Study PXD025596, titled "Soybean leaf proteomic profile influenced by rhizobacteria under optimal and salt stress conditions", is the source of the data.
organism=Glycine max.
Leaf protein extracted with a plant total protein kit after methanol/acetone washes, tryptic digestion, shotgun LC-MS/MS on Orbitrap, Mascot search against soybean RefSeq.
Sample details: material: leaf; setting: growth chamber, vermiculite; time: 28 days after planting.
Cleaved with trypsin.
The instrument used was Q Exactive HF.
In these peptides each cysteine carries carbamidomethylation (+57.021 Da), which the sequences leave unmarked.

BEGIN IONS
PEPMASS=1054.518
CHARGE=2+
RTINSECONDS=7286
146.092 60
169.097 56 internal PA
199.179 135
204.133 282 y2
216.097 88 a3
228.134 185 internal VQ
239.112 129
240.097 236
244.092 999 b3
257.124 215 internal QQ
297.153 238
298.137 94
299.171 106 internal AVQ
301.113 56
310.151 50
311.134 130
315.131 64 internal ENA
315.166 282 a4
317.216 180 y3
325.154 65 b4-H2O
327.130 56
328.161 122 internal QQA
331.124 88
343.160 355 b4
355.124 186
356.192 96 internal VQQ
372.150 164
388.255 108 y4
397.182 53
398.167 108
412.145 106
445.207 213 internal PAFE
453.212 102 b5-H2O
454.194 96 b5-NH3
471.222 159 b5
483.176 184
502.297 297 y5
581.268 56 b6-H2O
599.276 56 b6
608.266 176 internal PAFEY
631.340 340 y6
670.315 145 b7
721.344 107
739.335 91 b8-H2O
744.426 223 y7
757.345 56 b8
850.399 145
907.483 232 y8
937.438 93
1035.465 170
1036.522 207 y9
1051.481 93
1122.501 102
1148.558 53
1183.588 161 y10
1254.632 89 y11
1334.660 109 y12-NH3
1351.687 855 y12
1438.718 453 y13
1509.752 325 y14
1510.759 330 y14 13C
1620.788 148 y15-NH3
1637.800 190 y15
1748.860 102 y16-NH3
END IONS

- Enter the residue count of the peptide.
  Number of residues: 20.

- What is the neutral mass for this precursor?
  Result 2107.021 Da; calc: (m/z − 1.00728) × 2.

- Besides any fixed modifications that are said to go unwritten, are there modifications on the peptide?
  No, there is none to report.

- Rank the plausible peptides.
  GDAVQQASPAFEYLENALGK, very strong